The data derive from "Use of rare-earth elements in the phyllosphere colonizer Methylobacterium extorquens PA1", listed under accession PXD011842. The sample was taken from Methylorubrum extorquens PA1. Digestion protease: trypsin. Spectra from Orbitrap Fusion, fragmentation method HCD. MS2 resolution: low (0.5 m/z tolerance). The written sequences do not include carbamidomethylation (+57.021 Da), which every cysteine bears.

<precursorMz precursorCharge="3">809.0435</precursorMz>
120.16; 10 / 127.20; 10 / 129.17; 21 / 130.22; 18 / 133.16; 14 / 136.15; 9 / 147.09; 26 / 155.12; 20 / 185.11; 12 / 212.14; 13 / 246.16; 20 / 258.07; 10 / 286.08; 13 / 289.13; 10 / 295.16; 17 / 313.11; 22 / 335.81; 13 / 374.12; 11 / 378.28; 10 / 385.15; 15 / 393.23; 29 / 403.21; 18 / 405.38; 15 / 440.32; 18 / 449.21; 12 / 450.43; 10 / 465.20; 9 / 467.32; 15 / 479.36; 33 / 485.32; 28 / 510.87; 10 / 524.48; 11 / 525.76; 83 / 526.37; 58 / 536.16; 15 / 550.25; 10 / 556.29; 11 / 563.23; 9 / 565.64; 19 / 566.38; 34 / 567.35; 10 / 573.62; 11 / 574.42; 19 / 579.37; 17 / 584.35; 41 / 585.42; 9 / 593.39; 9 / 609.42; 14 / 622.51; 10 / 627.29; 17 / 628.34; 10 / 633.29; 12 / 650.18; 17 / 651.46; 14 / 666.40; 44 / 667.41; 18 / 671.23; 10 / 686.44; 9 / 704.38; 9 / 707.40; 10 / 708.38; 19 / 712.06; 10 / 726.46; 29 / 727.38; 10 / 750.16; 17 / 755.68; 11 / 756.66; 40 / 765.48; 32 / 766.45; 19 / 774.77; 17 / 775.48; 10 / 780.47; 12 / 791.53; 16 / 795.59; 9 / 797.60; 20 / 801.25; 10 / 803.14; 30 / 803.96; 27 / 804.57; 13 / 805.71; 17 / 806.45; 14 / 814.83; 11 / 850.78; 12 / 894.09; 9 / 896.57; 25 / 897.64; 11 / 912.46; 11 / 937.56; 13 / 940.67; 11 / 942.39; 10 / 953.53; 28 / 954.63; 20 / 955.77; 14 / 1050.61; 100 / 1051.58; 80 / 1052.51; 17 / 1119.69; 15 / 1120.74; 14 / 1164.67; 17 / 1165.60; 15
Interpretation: AAPGGTTAVSCCGANPGMVSWFVK
ID confidence: confident
PTMs: only the fixed ones
Mass error: +2.6 ppm
Precursor neutral mass: 2424.109 Da
Order not fixed by the main ion series: A1-T7, S10-A14
Ions assigned:
1050.61	y9
525.76	y9^2
1051.58	y9+i
666.40	y5
756.66	b17-H2O^2
765.48	y6
803.14	precursor-H2O^3
726.46	b9
393.23	y3
953.53	y8
147.09	y1
896.57	y7
129.17	y1-H2O
246.16	y2
954.63	y8+i
766.45	y6+i
708.38	b9-H2O
667.41	y5+i
579.37	y4
1164.67	y10
627.29	b8
1165.60	y10+i
212.14	a3
556.29	b7
897.64	y7+i
727.38	b9+i
120.16	Imm-F